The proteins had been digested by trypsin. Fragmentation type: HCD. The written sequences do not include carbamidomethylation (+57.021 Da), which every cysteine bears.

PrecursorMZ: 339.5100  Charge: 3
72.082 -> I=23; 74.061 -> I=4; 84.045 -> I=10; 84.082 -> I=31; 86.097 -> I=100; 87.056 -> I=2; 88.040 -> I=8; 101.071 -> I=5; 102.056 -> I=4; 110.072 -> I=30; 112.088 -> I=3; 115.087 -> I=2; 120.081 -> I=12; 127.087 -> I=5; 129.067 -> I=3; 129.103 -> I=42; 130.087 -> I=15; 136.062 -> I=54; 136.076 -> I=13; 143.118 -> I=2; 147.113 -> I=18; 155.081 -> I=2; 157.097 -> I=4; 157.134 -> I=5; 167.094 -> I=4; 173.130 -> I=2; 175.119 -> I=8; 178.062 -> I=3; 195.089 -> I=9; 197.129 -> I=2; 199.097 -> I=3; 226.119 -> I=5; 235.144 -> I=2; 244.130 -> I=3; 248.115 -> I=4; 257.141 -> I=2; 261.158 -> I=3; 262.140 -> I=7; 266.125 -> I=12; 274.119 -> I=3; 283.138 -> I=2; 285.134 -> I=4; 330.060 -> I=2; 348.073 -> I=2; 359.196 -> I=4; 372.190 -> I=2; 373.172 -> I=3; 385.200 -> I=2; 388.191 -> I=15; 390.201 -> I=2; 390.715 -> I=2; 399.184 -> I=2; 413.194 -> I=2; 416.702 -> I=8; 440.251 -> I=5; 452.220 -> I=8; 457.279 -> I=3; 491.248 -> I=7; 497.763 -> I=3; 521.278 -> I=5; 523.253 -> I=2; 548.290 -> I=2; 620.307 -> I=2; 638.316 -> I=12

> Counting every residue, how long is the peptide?
It contains 9 residues.

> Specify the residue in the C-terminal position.
Lysine [K].

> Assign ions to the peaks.
74.061 -> y1++; 84.045 -> imm Q-NH3; 84.082 -> imm K-NH3; 86.097 -> imm L/I; 88.040 -> imm D; 101.071 -> imm Q; 110.072 -> imm H; 120.081 -> imm F; 129.067 -> AG internal; 129.103 -> y1-H2O; 130.087 -> y1-NH3; 147.113 -> y1; 157.134 -> a2; 167.094 -> GH-CO internal; 195.089 -> GH internal; 244.130 -> y2-H2O; 257.141 -> HF-CO internal; 262.140 -> y2; 266.125 -> AGH internal; 285.134 -> HF internal; 372.190 -> y3-H2O; 373.172 -> y3-NH3; 388.191 -> y6++; 390.201 -> y3; 413.194 -> AGHF internal; 416.702 -> y7++; 452.220 -> y8++; 491.248 -> y4; 620.307 -> y5-H2O; 638.316 -> y5

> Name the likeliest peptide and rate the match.
LAGHFTQDK - 99%

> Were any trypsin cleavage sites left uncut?
No site was missed.

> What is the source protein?
Peroxisomal targeting signal 1 receptor (PEX5, P50542), residues 20 to 28.

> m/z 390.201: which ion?
Ion y3 is the peak at m/z 390.201: the last 3 residues (QDK), charge 1+.